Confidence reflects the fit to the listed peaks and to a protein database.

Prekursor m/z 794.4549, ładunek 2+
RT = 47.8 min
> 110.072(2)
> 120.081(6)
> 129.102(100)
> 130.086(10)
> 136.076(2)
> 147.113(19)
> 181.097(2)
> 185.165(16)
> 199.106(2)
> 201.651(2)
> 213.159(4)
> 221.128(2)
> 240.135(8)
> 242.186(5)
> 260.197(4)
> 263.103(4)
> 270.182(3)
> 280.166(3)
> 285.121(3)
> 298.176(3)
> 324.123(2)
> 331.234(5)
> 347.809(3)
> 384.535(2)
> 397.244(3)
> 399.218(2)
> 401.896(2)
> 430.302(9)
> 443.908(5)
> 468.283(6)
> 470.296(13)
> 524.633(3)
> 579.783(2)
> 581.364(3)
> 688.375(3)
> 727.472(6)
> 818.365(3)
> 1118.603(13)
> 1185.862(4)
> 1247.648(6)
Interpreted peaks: 120.081: imm F | 129.102: y(1)-H2O | 130.086: y(1)-NH3 | 147.113: y(1) | 185.165: a(2) | 213.159: b(2) | 242.186: y(2)-H2O | 260.197: y(2) | 270.182: VVA internal | 280.166: PTV-H2O internal | 298.176: PTV internal | 331.234: y(3) | 397.244: PTVV internal | 430.302: y(4) | 468.283: PTVVA internal | 470.296: b(4) | 581.364: PTVVAI internal | 688.375: y(12) 2+ | 727.472: y(7) | 1118.603: y(10) | 1247.648: y(11)
Peptide call: VLKEFDEPTVVAIK 0.99
Chemical formula: C74H122N16O22; Calculated mass: 1586.8920 Da; Matched intensity: 81%; Protein match: Bifunctional purine biosynthesis protein PurH (purH, A0A0B7GX43); Protein positions: 259-272; Order not shown by the fragments: V1-L2, F5-E7, P8-V10

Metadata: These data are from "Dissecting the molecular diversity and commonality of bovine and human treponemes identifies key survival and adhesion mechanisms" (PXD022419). The sample: material: cell pellet. Proteins were cut into peptides with trypsin. MS used: Q Exactive.